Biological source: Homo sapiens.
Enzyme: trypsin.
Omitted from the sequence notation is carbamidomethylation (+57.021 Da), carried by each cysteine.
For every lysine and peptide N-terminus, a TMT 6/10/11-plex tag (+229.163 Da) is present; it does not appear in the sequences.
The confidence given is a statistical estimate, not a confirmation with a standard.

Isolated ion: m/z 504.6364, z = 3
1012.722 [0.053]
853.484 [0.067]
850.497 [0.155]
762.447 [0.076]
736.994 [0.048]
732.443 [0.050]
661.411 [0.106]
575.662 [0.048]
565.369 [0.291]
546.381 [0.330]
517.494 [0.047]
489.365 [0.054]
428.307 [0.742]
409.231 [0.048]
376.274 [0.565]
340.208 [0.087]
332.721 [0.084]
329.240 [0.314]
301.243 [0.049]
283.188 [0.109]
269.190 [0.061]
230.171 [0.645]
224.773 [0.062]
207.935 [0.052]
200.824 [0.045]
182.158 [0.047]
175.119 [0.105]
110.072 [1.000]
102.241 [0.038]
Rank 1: VVHNATDGIK
Confidence: 99%
Next best: none close
Chemical formula: C61[13C]8H116N16[15N]2O19 | Precursor mass error: +0.0 ppm | Backbone bonds with an ion: 9 of 9 | Source protein: Calcium/calmodulin-dependent protein kinase type II subunit gamma (CAMK2G, Q13555) | Observed mass: 1510.887 Da | Stretches of unproven order: none
Assigned peaks: [(376.27, "y1+"), (489.37, "y2+"), (546.38, "y3+"), (661.41, "y4+"), (762.45, "y5+"), (329.24, "b1+"), (428.31, "b2+"), (565.37, "b3+"), (283.19, "b3++"), (340.21, "b4++"), (732.44, "b5-H2O+"), (301.24, "a1+"), (110.07, "imm. H"), (230.17, "intact tag")]